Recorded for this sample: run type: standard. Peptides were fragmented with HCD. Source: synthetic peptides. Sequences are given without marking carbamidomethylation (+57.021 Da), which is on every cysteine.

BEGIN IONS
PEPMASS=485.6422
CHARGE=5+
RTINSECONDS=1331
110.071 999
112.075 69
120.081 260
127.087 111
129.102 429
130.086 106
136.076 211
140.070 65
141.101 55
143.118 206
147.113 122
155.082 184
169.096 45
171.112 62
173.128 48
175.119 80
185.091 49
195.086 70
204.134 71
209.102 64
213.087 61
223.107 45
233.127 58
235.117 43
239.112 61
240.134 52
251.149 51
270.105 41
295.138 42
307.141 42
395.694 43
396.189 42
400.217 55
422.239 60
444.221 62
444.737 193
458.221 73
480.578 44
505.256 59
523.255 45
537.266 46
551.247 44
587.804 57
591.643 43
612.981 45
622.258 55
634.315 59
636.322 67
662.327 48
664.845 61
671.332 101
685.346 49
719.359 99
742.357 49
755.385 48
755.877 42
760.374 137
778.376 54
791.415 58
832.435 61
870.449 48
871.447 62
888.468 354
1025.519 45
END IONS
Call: PPGIGPDSGHAPSQTHPWRSASGK
Assignment confidence: 0.90
Modified residues: none
Theoretical neutral mass: 2423.1731 Da
Bonds covered: 10 of 23
Precursor neutral mass: 2423.175 Da
Order not fixed by the main ion series: P1-G5, P6-D7, S8-G9, A11-P12, S13-T15, W18-S22
Assigned peaks: 110.071 = imm. H, 127.087 = int PG-CO, 129.102 = y1-H2O, 130.086 = y1-NH3, 141.101 = int AP-CO, 143.118 = int GI-CO, 147.113 = y1, 155.082 = int PG, 169.096 = int AP, 171.112 = int GI, 185.091 = int PS, 195.086 = int GH, 204.134 = y2, 209.102 = int HA, 213.087 = int PD, 235.117 = int HP, 239.112 = int TH, 422.239 = b5, 444.737 = y8++, 458.221 = b10++, 537.266 = int PGIGPD, 634.315 = b7, 662.327 = y12-H2O++, 671.332 = y12++, 685.346 = int PWRSAS, 755.385 = y14++, 760.374 = b9-H2O, 778.376 = b9, 791.415 = y7, 870.449 = y8-H2O, 871.447 = y8-NH3, 888.468 = y8, 1025.519 = y9